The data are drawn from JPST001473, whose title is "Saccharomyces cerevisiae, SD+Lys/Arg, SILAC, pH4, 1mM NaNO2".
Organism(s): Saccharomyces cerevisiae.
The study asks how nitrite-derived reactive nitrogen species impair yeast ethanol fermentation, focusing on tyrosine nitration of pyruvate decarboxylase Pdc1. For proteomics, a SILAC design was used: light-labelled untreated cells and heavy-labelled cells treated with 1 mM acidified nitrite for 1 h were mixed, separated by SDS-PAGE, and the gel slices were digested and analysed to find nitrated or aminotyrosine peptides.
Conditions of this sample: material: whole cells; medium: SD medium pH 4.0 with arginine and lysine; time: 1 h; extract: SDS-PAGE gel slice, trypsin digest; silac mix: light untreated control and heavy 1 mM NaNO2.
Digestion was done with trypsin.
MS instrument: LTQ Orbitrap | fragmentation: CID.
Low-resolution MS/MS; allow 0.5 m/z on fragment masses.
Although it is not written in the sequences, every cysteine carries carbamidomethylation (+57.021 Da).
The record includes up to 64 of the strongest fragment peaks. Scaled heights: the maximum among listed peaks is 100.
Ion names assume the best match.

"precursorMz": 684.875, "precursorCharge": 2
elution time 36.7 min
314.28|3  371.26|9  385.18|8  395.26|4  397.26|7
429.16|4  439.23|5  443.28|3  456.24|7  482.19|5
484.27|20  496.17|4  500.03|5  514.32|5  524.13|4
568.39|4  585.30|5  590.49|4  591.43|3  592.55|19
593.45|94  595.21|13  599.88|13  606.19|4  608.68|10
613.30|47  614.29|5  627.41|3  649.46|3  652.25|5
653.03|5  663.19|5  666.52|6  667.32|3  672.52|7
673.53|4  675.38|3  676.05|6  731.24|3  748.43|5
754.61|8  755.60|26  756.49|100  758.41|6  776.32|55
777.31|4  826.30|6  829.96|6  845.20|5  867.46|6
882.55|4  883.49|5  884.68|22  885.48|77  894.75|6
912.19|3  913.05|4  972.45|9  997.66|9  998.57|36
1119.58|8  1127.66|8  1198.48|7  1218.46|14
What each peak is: 397.26 y3 +M[Oxidation]VK[Label:2H(4)], 593.45 y5 +PV, 756.49 y6 +Y, 885.48 y7 +E, 998.57 y8 +L, 1127.66 y9 +E, 599.88 y10(2+) +A, 371.26 b4, 484.27 b5 +L, 613.30 b6 +E, 776.32 b7 +Y, 972.45 b9 +PV, 1119.58 b10 +M[Oxidation], 1218.46 b11 +V, 867.46 y7-H2O, 595.21 b6-H2O, 758.41 b7-H2O, 456.24 a5, 748.43 a7, 614.29 b6 iso1, 777.31 b7 iso1
Putative IDs: {"VAAELEYPVM[Oxidation]VK[Label:2H(4)]": "99%"}
Chemical formula: C62H97[2H]4N13O19S | Theoretical neutral mass: 1367.7308 Da | Intensity explained: 67% | Cleavages seen: 9 of 11 | Protein match: Urea amidolyase (DUR1,2, P32528) | Position in protein: 777-788 | Species: Saccharomyces cerevisiae | Neutral mass: 1367.735 Da | Residues the ladder does not order: V1-A2, P8-V9